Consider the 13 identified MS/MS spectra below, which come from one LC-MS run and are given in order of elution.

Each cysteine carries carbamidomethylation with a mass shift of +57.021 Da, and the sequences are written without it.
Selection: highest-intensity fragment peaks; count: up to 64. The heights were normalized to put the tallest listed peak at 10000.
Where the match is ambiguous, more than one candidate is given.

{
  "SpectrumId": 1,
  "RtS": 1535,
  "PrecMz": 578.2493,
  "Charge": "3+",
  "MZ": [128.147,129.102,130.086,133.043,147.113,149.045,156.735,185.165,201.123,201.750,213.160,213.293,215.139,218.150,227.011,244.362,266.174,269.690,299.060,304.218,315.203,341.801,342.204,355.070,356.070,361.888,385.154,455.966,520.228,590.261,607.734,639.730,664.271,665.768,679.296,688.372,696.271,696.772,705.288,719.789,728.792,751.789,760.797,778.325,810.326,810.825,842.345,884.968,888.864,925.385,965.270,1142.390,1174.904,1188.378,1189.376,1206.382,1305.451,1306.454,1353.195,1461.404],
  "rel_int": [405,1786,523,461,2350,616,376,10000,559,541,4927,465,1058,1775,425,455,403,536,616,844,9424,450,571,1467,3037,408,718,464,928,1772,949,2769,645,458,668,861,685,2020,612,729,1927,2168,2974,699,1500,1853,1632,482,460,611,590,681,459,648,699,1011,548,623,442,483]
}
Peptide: IVEICEM(+15.99)HDCDPAK
ID confidence: 99%
Chemical formula: C70H113N19O26S3 | Organism: Synechocystis sp.
Marked peaks:
mz,ion
129.102,y1-H2O+
130.086,y1-NH3+
133.043,Imm-C(cam)
147.113,y1+
185.165,a2+
201.123,y2-NH3+
213.160,b2+
218.150,y2+
315.203,y3+
342.204,b3+
590.261,y5+
607.734,y10-CH4SO++
639.730,y10++
664.271,y11-CH4SO++
696.271,y11++
705.288,y6+
728.792,y12-CH4SO++
751.789,y12-H2O++
760.797,y12++
778.325,y13-CH4SO++
810.326,y13++
810.825,y13++ isotope
842.345,y7+
925.385,y8-CH4SO+

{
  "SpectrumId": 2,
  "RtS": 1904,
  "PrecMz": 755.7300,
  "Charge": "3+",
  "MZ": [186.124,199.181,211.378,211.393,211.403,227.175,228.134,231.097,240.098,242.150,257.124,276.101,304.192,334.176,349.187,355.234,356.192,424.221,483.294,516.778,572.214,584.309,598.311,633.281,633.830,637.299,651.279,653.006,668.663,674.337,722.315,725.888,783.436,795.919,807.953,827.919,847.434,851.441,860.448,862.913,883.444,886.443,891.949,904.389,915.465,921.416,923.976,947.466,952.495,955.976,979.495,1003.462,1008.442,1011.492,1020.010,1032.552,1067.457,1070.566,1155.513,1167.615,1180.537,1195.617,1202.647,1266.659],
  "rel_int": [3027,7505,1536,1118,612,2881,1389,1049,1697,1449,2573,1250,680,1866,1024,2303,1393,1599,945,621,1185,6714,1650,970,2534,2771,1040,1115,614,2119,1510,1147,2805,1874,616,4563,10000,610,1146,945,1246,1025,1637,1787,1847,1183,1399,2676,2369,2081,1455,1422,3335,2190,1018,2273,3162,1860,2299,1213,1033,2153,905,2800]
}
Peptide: LLQQQGM(+15.99)AIAYGKPIGTAM(+15.99)NK
ID confidence: 99%
Chemical formula: C98H165N27O30S2 | Organism: Synechocystis sp.
Marked peaks:
mz,ion
186.124,internal GK
199.181,a2+
227.175,b2+
242.150,internal LQ
257.124,internal QQ
276.101,internal GM(+15.99)A
349.187,internal YGK
355.234,b3+
424.221,y8++
483.294,b4+
516.778,y10++
598.311,y11++
633.830,y12++
637.299,y6+
725.888,y14++
783.436,y8-CH4SO+
795.919,y16-CH4SO++
827.919,y16++
847.434,y8+
886.443,b8+
891.949,y17++
923.976,y18-CH4SO++
947.466,y18-NH3++
955.976,y18++
1011.492,y19-NH3++
1020.010,y19++
1032.552,y10+
1070.566,b10+
1195.617,y11+
1202.647,y12-CH4SO+
1266.659,y12+
Probably co-isolated: LNQFSAQASEEMR/2 at m/z 755.85, with b2+ 228.134, b3+ 356.192, y5+ 651.279, y6+ 722.315, y9+ 1008.442, y10+ 1155.513

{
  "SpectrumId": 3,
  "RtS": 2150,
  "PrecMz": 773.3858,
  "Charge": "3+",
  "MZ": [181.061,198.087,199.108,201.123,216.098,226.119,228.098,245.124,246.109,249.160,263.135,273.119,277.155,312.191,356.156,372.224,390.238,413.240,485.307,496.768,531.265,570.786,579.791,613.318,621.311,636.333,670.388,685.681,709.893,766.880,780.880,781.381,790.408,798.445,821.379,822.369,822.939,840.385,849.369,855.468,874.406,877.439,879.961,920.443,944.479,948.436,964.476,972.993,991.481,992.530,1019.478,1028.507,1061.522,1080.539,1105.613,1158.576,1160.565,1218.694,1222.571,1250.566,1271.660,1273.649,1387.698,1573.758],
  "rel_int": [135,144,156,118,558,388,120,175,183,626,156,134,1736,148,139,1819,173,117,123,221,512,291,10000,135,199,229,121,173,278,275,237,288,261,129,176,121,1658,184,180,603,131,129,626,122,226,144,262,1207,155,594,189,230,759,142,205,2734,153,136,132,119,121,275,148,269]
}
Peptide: SASQGENPEAELLHGGAGQIPQK
ID confidence: 99%
Chemical formula: C97H156N30O36 | Organism: Synechocystis sp.
Marked peaks:
mz,ion
228.098,b3-H2O+
246.109,b3+
273.119,internal SQG
356.156,b4-H2O+
372.224,y3+
485.307,y4+
496.768,y10++
670.388,y6+
709.893,y14++
798.445,y8+
822.939,y16++
855.468,y9+
879.961,y17++
944.479,y18++
964.476,y19-NH3++
972.993,y19++
992.530,y10+
1028.507,y20-NH3++
1080.539,y21++
1105.613,y11+
1218.694,y12+

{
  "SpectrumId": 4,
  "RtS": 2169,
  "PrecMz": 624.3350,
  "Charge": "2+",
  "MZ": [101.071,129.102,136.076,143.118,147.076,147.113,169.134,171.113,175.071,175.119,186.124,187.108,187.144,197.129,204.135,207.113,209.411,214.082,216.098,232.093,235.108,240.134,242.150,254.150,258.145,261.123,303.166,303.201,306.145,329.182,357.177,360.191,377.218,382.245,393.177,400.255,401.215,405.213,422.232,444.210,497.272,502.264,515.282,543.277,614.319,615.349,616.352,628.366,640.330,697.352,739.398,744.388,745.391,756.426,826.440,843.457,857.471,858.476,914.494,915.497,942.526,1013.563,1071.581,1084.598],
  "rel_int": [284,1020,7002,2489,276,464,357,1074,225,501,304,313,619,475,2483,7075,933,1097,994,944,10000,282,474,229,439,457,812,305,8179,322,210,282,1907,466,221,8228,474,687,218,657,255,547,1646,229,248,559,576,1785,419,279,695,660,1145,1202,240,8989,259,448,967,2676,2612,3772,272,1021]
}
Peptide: YAAVSQLDPVGK
ID confidence: 99%
Chemical formula: C56H90N14O18 | Organism: Synechocystis sp.
Marked peaks:
mz,ion
101.071,Imm-Q
129.102,y1-H2O+
136.076,Imm-Y
143.118,internal AV-CO
147.113,y1+
169.134,internal PV-CO
171.113,internal AV
186.124,y2-H2O+
187.108,y2-NH3+
197.129,internal PV
204.135,y2+
207.113,a2+
216.098,internal SQ
235.108,b2+
240.134,internal AVS-H2O
242.150,internal QL
254.150,internal PVG
258.145,internal AVS
303.201,y3+
306.145,b3+
329.182,internal SQL
357.177,internal QLD
377.218,a4+
382.245,y4-H2O+
400.255,y4+
405.213,b4+
422.232,y8++
444.210,internal SQLD
497.272,y5-H2O+
515.282,y5+
628.366,y6+
739.398,y7-NH3+
756.426,y7+
843.457,y8+
942.526,y9+
1013.563,y10+
1084.598,y11+

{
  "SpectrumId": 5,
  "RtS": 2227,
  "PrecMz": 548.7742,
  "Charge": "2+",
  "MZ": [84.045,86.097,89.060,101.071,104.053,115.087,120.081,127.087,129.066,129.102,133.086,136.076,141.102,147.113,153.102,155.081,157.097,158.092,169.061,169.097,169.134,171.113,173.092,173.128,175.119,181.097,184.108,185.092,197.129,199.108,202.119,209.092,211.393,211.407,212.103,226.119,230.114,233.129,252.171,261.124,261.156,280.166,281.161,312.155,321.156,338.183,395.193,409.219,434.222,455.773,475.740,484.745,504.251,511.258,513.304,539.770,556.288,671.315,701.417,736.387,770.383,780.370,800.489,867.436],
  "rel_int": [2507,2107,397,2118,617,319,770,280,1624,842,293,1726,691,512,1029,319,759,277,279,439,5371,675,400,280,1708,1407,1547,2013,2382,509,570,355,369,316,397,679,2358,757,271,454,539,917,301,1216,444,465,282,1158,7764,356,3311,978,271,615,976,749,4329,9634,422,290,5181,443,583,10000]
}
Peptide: GATPVDFAYR
ID confidence: 99%
Chemical formula: C50H73N13O15 | Organism: Synechocystis sp.
Marked peaks:
mz,ion
101.071,a2+
120.081,Imm-F
129.066,b2+
136.076,Imm-Y
155.081,internal AT-H2O
158.092,y1-NH3+
169.134,internal PV-CO
171.113,internal TP-CO
173.092,internal AT
175.119,y1+
181.097,internal TP-H2O
197.129,internal PV
199.108,internal TP
202.119,a3+
212.103,b3-H2O+
230.114,b3+
312.155,internal PVD
321.156,y2-NH3+
338.183,y2+
409.219,y3+
434.222,y7++
475.740,y8-H2O++
484.745,y8++
511.258,y9-H2O++
539.770,precursor-H2O++
556.288,y4+
671.315,y5+
770.383,y6+
867.436,y7+

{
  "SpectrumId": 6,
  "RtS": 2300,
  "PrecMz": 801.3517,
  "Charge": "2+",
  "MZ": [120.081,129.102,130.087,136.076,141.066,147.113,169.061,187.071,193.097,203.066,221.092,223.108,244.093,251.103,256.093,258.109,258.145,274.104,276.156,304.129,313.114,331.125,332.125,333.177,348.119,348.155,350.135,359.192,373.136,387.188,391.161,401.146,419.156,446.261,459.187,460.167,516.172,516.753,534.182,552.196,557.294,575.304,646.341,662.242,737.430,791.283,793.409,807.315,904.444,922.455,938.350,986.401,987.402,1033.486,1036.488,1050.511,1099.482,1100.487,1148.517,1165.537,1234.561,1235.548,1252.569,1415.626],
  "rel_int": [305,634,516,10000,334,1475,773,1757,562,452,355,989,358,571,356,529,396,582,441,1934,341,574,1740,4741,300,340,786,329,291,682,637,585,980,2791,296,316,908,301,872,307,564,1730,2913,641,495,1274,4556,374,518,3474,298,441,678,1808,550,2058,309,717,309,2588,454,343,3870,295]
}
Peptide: EGYSDQEFAEIGEK
ID confidence: 99%
Chemical formula: C69H100N16O28 | Organism: Synechocystis sp.
Marked peaks:
mz,ion
120.081,Imm-F
129.102,y1-H2O+
130.087,y1-NH3+
136.076,Imm-Y
147.113,y1+
169.061,b2-H2O+
187.071,b2+
193.097,internal GY-CO
203.066,internal SD
221.092,internal GY
223.108,internal YS-CO
244.093,internal DQ
251.103,internal YS
258.109,internal QE
258.145,y2-H2O+
276.156,y2+
313.114,internal SDQ-H2O
331.125,internal SDQ
332.125,b3-H2O+
333.177,y3+
348.155,internal EFA
350.135,b3+
373.136,internal DQE
419.156,b4-H2O+
446.261,y4+
460.167,internal SDQE
516.753,y9-H2O++
534.182,b5-H2O+
552.196,b5+
557.294,y5-H2O+
575.304,y5+
646.341,y6+
662.242,b6-H2O+
791.283,b7-H2O+
793.409,y7+
904.444,y8-H2O+
922.455,y8+
938.350,b8-H2O+
1033.486,y9-NH3+
1050.511,y9+
1148.517,y10-NH3+
1165.537,y10+
1234.561,y11-H2O+
1235.548,y11-NH3+
1252.569,y11+
1415.626,y12+

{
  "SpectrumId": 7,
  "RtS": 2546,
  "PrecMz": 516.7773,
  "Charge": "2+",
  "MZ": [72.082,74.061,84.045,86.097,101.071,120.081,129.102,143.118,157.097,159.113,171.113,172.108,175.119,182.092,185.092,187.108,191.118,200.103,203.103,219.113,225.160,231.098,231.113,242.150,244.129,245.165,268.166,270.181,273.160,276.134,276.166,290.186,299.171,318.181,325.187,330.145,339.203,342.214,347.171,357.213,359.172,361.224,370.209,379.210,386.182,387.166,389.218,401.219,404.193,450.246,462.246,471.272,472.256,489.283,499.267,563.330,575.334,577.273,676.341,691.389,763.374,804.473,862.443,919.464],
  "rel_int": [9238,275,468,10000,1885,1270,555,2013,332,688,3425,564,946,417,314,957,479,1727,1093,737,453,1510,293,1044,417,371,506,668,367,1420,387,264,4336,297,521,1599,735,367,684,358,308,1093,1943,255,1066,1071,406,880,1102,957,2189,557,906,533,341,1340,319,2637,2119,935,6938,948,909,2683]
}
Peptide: LGVSVDWTR
ID confidence: 99%
Chemical formula: C46H73N13O14 | Organism: Synechocystis sp.
Marked peaks:
mz,ion
72.082,Imm-V
74.061,Imm-T
86.097,Imm-L/I
129.102,internal GV-CO
143.118,a2+
157.097,internal GV
159.113,internal VS-CO
171.113,b2+
175.119,y1+
187.108,internal VS
244.129,internal GVS
270.181,b3+
276.166,y2+
339.203,b4-H2O+
357.213,b4+
462.246,y3+
577.273,y4+
676.341,y5+
763.374,y6+
862.443,y7+
919.464,y8+

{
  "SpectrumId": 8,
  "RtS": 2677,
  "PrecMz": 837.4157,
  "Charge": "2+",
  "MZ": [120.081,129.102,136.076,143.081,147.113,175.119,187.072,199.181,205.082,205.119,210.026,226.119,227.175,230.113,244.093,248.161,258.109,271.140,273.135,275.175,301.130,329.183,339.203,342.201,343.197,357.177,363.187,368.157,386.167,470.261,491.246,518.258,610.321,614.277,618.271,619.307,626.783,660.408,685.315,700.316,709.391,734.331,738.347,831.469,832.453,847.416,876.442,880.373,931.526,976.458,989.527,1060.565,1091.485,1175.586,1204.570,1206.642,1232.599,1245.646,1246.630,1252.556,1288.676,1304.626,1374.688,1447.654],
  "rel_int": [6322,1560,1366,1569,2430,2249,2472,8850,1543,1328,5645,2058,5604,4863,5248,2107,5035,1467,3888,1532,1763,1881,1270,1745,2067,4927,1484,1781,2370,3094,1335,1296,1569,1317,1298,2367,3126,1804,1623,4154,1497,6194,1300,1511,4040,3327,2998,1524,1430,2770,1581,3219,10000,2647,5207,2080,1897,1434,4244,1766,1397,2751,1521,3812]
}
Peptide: LLDQLDEIDQQDTK
ID confidence: 99%
Chemical formula: C70H116N18O29 | Organism: Synechocystis sp.
Marked peaks:
mz,ion
129.102,y1-H2O+
147.113,y1+
199.181,a2+
227.175,b2+
248.161,y2+
342.201,b3+
357.177,internal LDQ
363.187,y3+
470.261,b4+
491.246,y4+
619.307,y5+
734.331,y6+
847.416,y7+
976.458,y8+
1091.485,y9+
1204.570,y10+
1447.654,y12+

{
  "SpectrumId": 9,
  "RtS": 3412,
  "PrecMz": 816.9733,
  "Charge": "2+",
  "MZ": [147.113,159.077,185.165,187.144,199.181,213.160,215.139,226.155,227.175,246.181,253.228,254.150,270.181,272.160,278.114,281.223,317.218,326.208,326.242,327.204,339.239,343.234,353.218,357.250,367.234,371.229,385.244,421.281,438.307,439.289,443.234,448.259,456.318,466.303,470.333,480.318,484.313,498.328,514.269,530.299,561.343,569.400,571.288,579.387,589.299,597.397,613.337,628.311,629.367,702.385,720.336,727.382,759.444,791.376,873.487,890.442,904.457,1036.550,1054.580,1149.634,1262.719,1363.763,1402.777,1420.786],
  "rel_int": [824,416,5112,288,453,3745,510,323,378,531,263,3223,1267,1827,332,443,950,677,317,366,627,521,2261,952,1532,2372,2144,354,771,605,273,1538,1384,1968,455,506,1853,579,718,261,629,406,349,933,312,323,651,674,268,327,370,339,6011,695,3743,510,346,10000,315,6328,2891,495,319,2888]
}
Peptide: VLGTLIYNPTLMAVK
ID confidence: 99%
Chemical formula: C76H129N17O20S | Organism: Synechocystis sp.
Marked peaks:
mz,ion
147.113,y1+
159.077,internal GT
185.165,a2+
187.144,internal TL-CO
199.181,internal LI-CO
213.160,b2+
215.139,internal TL
227.175,internal LI
246.181,y2+
254.150,internal LGT-H2O
270.181,b3+
272.160,internal LGT
278.114,internal YN
317.218,y3+
343.234,a4+
353.218,b4-H2O+
371.229,b4+
385.244,internal LGTL
443.234,internal PTLM
448.259,y4+
456.318,a5+
466.303,b5-H2O+
484.313,b5+
514.269,internal PTLMA
561.343,y5+
569.400,a6+
579.387,b6-H2O+
597.397,b6+
613.337,internal PTLMAV
702.385,y13-NH3++
759.444,y7+
873.487,y8+
1036.550,y9+
1149.634,y10+
1262.719,y11+
1363.763,y12+
1402.777,y13-H2O+
1420.786,y13+

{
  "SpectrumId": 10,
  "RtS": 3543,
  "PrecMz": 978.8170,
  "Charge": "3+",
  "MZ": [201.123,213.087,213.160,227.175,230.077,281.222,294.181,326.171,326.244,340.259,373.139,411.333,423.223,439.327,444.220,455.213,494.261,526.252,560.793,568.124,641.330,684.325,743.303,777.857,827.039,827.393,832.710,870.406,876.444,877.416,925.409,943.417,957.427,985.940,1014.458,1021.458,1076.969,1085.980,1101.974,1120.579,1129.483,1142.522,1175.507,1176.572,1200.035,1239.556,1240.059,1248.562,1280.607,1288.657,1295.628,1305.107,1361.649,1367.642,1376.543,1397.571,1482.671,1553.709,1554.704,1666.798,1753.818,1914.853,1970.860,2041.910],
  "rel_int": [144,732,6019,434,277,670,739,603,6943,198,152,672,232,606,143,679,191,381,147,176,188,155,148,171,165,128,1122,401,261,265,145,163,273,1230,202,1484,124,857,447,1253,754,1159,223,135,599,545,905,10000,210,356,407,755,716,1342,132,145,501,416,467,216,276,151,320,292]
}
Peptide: LVLLPDLEAGCSLADSCPPREFAEFK
ID confidence: 99%
Chemical formula: C130H204N32O41S2 | Organism: Synechocystis sp.
Marked peaks:
mz,ion
201.123,internal SL
213.087,internal PD
213.160,b2+
227.175,internal LL
294.181,y2+
326.171,internal LPD
326.244,b3+
411.333,a4+
423.223,y3+
439.327,b4+
455.213,internal PDLE
494.261,y4+
526.252,internal PDLEA
560.793,y9++
641.330,y5+
684.325,y11++
870.406,y23+++
877.416,y15++
957.427,y16++
985.940,y17++
1021.458,y18++
1076.969,y19-H2O++
1085.980,y19++
1120.579,y9+
1142.522,y20++
1200.035,y21++
1239.556,y22-H2O++
1240.059,y22-NH3++
1248.562,y22++
1280.607,y10+
1305.107,y23++
1361.649,y24++
1367.642,y11+
1482.671,y12+
1553.709,y13+
1554.704,y13+ isotope
1666.798,y14+
1753.818,y15+
1970.860,y17+
2041.910,y18+

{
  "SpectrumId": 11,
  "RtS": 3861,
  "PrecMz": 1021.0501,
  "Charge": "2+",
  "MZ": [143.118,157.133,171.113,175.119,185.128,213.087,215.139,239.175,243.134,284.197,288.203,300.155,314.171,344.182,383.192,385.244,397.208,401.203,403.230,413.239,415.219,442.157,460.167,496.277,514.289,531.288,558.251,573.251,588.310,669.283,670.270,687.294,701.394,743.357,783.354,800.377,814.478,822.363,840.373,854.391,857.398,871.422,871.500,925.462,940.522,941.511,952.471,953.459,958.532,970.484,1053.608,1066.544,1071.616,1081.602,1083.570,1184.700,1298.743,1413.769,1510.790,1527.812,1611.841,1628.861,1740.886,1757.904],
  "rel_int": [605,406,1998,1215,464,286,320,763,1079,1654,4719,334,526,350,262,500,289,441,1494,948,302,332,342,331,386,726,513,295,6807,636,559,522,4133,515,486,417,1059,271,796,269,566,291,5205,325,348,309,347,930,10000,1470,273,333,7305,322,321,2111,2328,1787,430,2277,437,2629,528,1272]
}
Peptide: VAIETNDNLLSGLLGQDLR
ID confidence: 99%
Chemical formula: C87H149N25O31 | Organism: Synechocystis sp.
Marked peaks:
mz,ion
143.118,a2+
157.133,internal AI-CO
171.113,b2+
175.119,y1+
185.128,internal AI
215.139,internal IE-CO
243.134,internal IE
284.197,b3+
288.203,y2+
314.171,internal AIE
344.182,internal IET
385.244,a4+
403.230,y3+
413.239,b4+
415.219,internal AIET
460.167,internal ETND
496.277,b5-H2O+
514.289,b5+
531.288,y4+
588.310,y5+
701.394,y6+
743.357,b7+
814.478,y7+
840.373,b8-NH3+
857.398,b8+
871.500,y8+
940.522,y9-H2O+
941.511,y9-NH3+
952.471,b9-H2O+
953.459,b9-NH3+
958.532,y9+
970.484,b9+
1053.608,y10-H2O+
1066.544,b10-NH3+
1071.616,y10+
1083.570,b10+
1184.700,y11+
1298.743,y12+
1413.769,y13+
1527.812,y14+
1611.841,y15-NH3+
1628.861,y15+
1740.886,y16-NH3+
1757.904,y16+

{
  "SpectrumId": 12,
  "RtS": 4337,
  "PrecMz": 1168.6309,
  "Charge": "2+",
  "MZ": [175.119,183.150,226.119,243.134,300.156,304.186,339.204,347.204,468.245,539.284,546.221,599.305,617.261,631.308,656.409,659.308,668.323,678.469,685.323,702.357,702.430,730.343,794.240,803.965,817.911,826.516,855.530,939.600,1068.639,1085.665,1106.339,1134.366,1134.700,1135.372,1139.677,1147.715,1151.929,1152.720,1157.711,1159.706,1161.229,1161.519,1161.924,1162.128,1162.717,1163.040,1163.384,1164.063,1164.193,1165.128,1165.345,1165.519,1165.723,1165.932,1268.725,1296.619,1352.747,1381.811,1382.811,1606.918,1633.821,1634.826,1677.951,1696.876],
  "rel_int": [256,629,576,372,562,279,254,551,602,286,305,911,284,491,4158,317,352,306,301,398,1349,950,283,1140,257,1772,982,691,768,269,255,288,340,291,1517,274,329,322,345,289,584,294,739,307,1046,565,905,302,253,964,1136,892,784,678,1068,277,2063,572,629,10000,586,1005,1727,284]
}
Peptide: MDLEGLAPQLEAEIGIPIVTAR
ID confidence: 99%
Chemical formula: C103H174N26O33S | Organism: Synechocystis sp.
Marked peaks:
mz,ion
175.119,y1+
226.119,internal PQ
243.134,internal LE
300.156,internal LEG
339.204,internal PQL
347.204,y3+
468.245,internal PQLE
539.284,internal PQLEA
546.221,b5+
631.308,a6+
656.409,y6+
659.308,b6+
668.323,internal PQLEAE
730.343,b7+
803.965,y15++
826.516,y8+
939.600,y9+
1068.639,y10+
1139.677,y11+
1268.725,y12+
1381.811,y13+
1382.811,y13+ isotope
1606.918,y15+
1677.951,y16+

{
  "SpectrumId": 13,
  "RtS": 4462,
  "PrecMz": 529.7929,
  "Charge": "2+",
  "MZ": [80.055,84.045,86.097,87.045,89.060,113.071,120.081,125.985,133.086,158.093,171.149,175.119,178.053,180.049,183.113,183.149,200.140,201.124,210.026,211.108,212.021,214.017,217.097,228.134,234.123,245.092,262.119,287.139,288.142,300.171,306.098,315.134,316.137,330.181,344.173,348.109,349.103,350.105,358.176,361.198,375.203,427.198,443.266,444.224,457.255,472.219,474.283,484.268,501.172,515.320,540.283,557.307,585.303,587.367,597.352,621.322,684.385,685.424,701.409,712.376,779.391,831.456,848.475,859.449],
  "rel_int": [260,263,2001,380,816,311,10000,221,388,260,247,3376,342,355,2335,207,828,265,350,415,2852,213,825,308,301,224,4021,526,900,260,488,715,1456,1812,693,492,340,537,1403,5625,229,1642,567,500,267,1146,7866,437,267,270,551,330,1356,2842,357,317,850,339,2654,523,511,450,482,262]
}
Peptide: (-17.03)-QVFNILWR
ID confidence: 99%
Chemical formula: C52H75N13O11 | Organism: Synechocystis sp.
Marked peaks:
mz,ion
84.045,a1+
86.097,Imm-L/I
120.081,Imm-F
158.093,y1-NH3+
175.119,y1+
183.113,a2+
200.140,internal NI-CO
211.108,b2+
228.134,internal NI
234.123,internal FN-CO
262.119,internal FN
300.171,internal LW
330.181,a3+
344.173,y2-NH3+
358.176,b3+
361.198,y2+
375.203,internal FNI
444.224,a4+
457.255,y3-NH3+
472.219,b4+
474.283,y3+
557.307,a5+
585.303,b5+
587.367,y4+
684.385,y5-NH3+
701.409,y5+
831.456,y6-NH3+
848.475,y6+

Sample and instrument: Sample species: Synechocystis sp. PCC 6803 substr. GT-I. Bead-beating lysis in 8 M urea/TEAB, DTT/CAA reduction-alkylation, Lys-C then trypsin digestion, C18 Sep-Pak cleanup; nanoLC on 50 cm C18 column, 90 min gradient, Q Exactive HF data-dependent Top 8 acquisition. Sample conditions: strain: PCC 6803 substrain GT-I; material: cells; medium: BG-11; setting: turbidostat photobioreactor, artificial day-night light regime, 7% CO2. Peptides were produced with trypsin as the protease. Acquisition: HCD on Q Exactive HF.